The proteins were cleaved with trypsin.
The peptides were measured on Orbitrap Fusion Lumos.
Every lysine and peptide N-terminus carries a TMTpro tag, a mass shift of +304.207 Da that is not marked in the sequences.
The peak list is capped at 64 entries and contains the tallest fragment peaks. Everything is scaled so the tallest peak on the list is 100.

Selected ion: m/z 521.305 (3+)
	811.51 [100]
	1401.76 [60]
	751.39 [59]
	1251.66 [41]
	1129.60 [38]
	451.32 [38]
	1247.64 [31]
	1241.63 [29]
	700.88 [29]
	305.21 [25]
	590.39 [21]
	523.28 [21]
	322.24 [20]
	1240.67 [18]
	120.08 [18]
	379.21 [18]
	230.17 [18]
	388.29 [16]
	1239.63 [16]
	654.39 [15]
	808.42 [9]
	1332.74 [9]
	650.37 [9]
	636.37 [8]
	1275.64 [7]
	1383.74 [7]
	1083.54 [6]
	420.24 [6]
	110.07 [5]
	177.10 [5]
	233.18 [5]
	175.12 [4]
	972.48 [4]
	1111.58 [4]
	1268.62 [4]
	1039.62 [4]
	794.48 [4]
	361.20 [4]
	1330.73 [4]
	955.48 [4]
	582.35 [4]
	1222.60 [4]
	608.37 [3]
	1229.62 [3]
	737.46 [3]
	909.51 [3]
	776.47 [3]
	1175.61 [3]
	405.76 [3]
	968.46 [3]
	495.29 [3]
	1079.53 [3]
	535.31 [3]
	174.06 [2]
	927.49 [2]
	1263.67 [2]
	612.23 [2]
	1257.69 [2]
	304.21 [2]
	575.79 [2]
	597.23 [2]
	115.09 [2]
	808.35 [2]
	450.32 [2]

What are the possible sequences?
1. W[Dioxidation]LDGFRK - 0.90

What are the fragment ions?
451.32 -> y1+ +K, 304.21 -> y2++ +R, 811.51 -> y4+ +GF, 1039.62 -> y6+ +LD, 523.28 -> b1+ +W[Dioxidation], 636.37 -> b2+ +L, 751.39 -> b3+ +D, 808.42 -> b4+ +G, 955.48 -> b5+ +F, 1111.58 -> b6+ +R, 590.39 -> y2-NH3+, 737.46 -> y3-NH3+, 794.48 -> y4-NH3+, 909.51 -> y5-NH3+, 495.29 -> a1+, 608.37 -> a2+, 927.49 -> a5+, 361.20 -> int(GFR), 120.08 -> imm(F), 305.21 -> intact tag

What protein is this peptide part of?
Cytochrome b-c1 complex subunit 7 (Uqcrb, Q9D855), residues 13 to 19.